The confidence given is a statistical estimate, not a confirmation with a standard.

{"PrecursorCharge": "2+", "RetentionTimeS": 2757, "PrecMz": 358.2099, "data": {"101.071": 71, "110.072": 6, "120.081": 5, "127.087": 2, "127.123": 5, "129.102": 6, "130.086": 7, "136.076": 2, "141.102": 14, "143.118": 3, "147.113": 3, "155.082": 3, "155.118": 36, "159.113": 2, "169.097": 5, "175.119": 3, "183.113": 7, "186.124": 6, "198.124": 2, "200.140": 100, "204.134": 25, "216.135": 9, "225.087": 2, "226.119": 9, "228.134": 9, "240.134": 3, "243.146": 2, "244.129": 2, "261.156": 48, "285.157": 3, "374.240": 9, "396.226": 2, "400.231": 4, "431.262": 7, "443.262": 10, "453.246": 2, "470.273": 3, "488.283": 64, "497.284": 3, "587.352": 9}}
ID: [Carbamidomethyl]-LGGGLGGK
Reliability: medium, 70%
Neutral mass: 714.405 Da
Assignments: y1 = 147.113 | y2 = 204.134 | y3 = 261.156 | y4 = 374.240 | y5 = 431.262 | y5^2 = 216.135 | y6 = 488.283 | b2 = 228.134 | b3 = 285.157 | y1-H2O = 129.102 | y1-NH3 = 130.086 | y2-H2O = 186.124 | y3-H2O = 243.146 | y3-NH3 = 244.129 | a1 = 143.118 | a2 = 200.140

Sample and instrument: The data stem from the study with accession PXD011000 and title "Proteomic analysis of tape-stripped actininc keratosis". Sample species: Homo sapiens. Sample conditions: material: skin stratum corneum (tape strip); clinical group: actinic keratosis lesion. Cleavage enzyme: trypsin. The fragmentation method was HCD, and the measurements were made on Q Exactive.